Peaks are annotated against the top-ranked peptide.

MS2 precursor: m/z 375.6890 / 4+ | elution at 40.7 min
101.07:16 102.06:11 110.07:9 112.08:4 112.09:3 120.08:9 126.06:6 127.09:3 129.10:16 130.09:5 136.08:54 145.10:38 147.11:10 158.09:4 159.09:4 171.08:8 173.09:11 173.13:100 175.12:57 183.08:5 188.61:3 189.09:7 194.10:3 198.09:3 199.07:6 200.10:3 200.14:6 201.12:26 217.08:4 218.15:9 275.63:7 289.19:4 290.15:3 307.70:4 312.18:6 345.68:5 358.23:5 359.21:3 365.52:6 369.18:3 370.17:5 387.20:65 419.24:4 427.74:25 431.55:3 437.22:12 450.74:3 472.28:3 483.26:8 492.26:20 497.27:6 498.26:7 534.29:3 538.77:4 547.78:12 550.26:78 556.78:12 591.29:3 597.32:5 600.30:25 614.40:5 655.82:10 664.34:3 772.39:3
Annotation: y1 175.12, y2 312.18, y3 498.26, y4 597.32, y6^2 427.74, y7^2 492.26, y8^2 556.78, y9^2 600.30, y10^2 664.34, b2 173.09, y1-NH3 158.09, y7-H2O^2 483.26, y8-H2O^2 547.78, y9-H2O^2 591.29, y10-NH3^2 655.82, b4-H2O 370.17, a2 145.10, int. ETR 387.20, Imm-Q 101.07, Imm-E 102.06, Imm-H 110.07, Imm-R-NH3 112.09, Imm-W 159.09
Candidate sequences:
- TAQSEETRVWHR, very strong, 99%
PTMs: none
Molecular formula: C63H98N22O21
Precursor mass error: -0.5 ppm
Intensity explained: 44%
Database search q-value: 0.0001
Source protein: Calcium/calmodulin-dependent protein kinase type II subunit alpha (Camk2a, P11798)
Position in protein: 446-457
Precursor neutral mass: 1498.727 Da

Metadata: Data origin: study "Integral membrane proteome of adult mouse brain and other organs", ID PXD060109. The sample was obtained from Mus musculus. The sample was digested using trypsin.